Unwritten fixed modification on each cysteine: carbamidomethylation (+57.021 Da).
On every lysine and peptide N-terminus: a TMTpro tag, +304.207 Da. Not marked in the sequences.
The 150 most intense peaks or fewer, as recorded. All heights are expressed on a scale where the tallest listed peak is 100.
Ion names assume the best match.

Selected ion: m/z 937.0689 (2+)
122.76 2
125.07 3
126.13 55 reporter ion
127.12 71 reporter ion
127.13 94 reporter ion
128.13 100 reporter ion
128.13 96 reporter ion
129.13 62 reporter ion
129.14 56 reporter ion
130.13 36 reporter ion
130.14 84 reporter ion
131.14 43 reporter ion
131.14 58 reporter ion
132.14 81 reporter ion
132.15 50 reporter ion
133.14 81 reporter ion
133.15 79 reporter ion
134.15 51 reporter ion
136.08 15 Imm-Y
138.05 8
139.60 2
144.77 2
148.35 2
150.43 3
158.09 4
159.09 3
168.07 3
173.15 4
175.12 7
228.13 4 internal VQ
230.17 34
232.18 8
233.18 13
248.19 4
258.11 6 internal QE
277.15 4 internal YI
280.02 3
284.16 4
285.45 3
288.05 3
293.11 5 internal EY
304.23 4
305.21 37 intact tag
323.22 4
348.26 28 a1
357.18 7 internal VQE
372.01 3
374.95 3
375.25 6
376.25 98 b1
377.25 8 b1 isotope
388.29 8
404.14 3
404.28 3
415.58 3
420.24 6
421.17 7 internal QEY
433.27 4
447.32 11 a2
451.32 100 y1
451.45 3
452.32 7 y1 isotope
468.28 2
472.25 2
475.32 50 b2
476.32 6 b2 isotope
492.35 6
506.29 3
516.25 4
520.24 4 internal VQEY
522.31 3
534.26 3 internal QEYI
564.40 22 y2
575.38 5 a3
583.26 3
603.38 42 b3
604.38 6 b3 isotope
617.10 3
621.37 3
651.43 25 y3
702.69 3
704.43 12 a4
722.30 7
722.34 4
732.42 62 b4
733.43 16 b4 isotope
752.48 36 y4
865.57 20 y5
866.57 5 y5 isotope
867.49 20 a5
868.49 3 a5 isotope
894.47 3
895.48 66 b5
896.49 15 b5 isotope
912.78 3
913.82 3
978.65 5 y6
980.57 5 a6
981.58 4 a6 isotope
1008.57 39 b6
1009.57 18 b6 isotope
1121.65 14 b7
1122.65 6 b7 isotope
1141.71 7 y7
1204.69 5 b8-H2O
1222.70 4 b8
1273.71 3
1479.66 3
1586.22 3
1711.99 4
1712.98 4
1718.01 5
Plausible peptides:
* AVQEYIITSIK [0.99]
Mods: only the fixed ones
Chemical formula: C74[13C]14H147N15[15N]4O24
Theoretical neutral mass: 1872.1217 Da
Precursor mass error: +0.8 ppm
Backbone bonds with an ion: 10 of 10
Order not shown by the fragments: none

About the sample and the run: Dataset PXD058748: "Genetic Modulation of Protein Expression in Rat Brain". The sample originates from Rattus norvegicus. Experimental condition: material: whole brain. Digestion protease: trypsin. These are HCD spectra acquired on Orbitrap Fusion.